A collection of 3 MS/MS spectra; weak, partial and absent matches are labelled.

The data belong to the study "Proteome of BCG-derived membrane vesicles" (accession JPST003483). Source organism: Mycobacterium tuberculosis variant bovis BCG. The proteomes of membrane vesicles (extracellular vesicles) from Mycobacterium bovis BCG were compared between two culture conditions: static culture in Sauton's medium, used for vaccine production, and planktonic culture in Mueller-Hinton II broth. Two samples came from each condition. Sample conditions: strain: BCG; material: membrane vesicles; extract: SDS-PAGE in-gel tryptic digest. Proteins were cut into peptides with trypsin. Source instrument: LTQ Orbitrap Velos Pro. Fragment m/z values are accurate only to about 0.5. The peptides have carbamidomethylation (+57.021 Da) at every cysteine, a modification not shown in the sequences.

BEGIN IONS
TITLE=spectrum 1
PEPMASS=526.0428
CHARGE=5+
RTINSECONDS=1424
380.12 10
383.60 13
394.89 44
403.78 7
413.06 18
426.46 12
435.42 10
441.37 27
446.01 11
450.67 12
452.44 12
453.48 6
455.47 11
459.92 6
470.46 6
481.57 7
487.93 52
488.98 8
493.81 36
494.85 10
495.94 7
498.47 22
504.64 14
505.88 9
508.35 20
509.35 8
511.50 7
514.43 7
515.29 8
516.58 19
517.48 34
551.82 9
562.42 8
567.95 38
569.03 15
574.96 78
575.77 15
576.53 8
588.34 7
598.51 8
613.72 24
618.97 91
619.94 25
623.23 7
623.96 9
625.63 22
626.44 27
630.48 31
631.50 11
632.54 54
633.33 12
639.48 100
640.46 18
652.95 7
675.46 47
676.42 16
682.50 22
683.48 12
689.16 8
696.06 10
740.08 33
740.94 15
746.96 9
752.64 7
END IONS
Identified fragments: none
Best match: none found

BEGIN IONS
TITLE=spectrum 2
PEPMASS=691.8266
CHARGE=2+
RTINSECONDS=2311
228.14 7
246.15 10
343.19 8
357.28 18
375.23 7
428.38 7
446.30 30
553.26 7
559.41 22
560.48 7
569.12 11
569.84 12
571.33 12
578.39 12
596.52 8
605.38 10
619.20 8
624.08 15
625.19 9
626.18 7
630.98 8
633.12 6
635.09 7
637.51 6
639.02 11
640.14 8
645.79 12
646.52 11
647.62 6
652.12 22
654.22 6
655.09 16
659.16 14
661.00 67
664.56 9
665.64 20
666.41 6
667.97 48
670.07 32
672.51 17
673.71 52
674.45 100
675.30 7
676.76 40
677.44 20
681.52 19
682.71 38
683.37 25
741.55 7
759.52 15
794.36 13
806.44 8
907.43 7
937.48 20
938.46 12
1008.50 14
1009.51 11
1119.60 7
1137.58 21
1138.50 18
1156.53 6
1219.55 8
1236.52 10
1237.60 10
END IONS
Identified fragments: 246.15 [y2], 343.19 [b3], 357.28 [y3-H2O], 375.23 [y3], 446.30 [y4], 559.41 [y5], 560.48 [y5 13C], 578.39 [y10++], 635.09 [y11++], 672.51 [y6], 682.71 [p-H2O++], 741.55 [y7-H2O], 759.52 [y7], 806.44 [b7-H2O], 937.48 [b8], 938.46 [b8 13C], 1008.50 [b9], 1009.51 [b9 13C], 1119.60 [b10-H2O], 1137.58 [b10 or y10-H2O], 1219.55 [b11-NH3], 1236.52 [b11]
Best match: NLDLDSIIAEVK + an iron(III) ion in place of three protons (+52.911 Da) (site open) (probable)

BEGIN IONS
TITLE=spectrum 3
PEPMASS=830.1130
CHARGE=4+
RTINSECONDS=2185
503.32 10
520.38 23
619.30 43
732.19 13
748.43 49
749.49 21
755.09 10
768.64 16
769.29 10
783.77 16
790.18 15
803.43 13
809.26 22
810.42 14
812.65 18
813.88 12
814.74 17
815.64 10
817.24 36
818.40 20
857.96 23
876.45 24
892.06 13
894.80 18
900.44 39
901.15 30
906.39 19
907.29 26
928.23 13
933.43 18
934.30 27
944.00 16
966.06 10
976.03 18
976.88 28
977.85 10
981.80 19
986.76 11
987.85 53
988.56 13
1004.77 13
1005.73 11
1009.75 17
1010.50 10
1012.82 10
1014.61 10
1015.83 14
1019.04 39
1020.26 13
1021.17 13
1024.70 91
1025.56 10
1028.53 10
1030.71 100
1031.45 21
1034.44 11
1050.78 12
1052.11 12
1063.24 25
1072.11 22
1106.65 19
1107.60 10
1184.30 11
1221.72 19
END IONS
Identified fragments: 503.32 [y5-NH3], 520.38 [y5], 619.30 [y6], 748.43 [y7], 749.49 [y7 13C], 876.45 [y8], 928.23 [b7-NH3], 933.43 [y9], 987.85 [y26+++], 1030.71 [y27+++], 1221.72 [b21++]
Best match: DIENQYETQITQIEHEVSSSGQEVQSSAK plus an iron(III) ion in place of three protons (+52.911 Da), site not determined (probable)
Species: Homo sapiens